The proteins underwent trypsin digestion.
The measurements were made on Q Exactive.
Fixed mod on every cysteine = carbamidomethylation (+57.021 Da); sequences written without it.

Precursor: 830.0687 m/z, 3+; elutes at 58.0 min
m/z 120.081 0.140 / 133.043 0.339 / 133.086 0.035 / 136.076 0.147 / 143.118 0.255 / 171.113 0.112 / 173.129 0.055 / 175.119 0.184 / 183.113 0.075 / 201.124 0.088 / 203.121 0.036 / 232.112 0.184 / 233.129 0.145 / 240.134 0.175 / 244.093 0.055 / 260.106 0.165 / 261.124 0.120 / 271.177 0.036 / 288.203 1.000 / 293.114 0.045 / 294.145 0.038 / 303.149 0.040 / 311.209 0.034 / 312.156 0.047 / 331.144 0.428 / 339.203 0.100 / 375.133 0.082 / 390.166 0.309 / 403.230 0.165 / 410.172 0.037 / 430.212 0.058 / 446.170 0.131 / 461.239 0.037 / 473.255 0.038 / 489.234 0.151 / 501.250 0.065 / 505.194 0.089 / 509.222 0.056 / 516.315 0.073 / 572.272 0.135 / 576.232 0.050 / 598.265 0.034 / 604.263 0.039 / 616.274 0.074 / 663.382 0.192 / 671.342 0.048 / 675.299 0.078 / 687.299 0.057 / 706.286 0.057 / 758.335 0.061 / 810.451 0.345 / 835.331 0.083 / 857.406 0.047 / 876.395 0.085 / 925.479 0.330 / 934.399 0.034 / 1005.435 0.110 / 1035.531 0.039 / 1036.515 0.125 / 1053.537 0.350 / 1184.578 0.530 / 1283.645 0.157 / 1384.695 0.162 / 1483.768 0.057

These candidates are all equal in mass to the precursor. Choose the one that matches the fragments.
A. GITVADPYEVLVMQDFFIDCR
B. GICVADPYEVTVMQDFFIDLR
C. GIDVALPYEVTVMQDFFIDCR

B
Counting the matched b and y ions gives 4 for A, 19 for B and 4 for C.

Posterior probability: 99%
Assigned peaks: 288.203 y2, 1184.578 y9, 331.144 b3, 1053.537 y8, 810.451 y6, 133.043 immonium C(cam), 925.479 y7, 390.166 internal-PYE, 143.118 a2, 663.382 y5, 175.119 y1, 232.112 internal-CV-28, 403.230 y3, 260.106 internal-CV, 1384.695 y11, 1283.645 y10, 489.234 internal-PYEV, 136.076 immonium Y, 233.129 internal-PY-28, 120.081 immonium F, 446.170 internal-CVAD, 1036.515 y8-17, 261.124 internal-PY, 171.113 b2, 1005.435 b9, 505.194 internal-DPYE, 201.124 internal-VT, 876.395 b8, 375.133 internal-MQD, 183.113 internal-VT-18, 616.274 b6, 516.315 y4, 501.250 b5, 430.212 b4, 1483.768 y12, 244.093 internal-QD, 173.129 internal-VT-28, 293.114 internal-YE, 303.149 a3, 1035.531 y8-18, 473.255 a5, 410.172 internal-DFF, 271.177 y2-17, 598.265 b6-18